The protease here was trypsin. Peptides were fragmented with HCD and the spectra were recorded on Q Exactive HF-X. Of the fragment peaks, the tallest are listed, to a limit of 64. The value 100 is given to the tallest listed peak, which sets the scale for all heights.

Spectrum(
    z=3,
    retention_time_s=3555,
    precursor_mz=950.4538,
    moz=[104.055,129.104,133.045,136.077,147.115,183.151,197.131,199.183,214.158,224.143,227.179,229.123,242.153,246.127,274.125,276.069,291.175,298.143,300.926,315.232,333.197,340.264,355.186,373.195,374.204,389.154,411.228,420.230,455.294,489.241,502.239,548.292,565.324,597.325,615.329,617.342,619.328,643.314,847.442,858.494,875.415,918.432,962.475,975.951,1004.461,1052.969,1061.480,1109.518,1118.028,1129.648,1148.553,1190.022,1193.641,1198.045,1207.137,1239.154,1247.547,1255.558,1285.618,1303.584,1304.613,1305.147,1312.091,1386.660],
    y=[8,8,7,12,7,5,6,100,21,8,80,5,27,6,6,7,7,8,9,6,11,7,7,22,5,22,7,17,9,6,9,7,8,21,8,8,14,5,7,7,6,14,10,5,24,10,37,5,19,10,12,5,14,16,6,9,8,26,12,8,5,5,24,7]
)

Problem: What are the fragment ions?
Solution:
147.115,y1 +K
333.197,y2 +W
420.230,y3 +S
548.292,y4 +Q
619.328,y5 +A
847.442,y7 +EV
962.475,y8 +D
1148.553,y9 +W
1285.618,y10 +H
643.314,y10++
1386.660,y11 +T
918.432,y15++
975.951,y16++ +D
1004.461,y17++ +G
1061.480,y18++ +N
1118.028,y19++ +L
1198.045,y20++ +C[+57.0215]
1255.558,y21++ +D
1312.091,y22++ +L
227.179,b2 +LI
340.264,b3 +L
455.294,b4 +D
615.329,b5 +C[+57.0215]
129.104,y1-H2O
1052.969,y18-NH3++
1109.518,y19-NH3++
1303.584,y22-NH3++
199.183,a2
229.123,internal LD
274.125,internal C[+57.0215]L
276.069,internal DC[+57.0215]
389.154,internal LDC[+57.0215]
502.239,internal ILDC[+57.0215]
133.045,C(cam) immonium

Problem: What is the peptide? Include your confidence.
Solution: {"LILDC[+57.0215]LNGDSTNFTHWDEVAQSWK": "high"}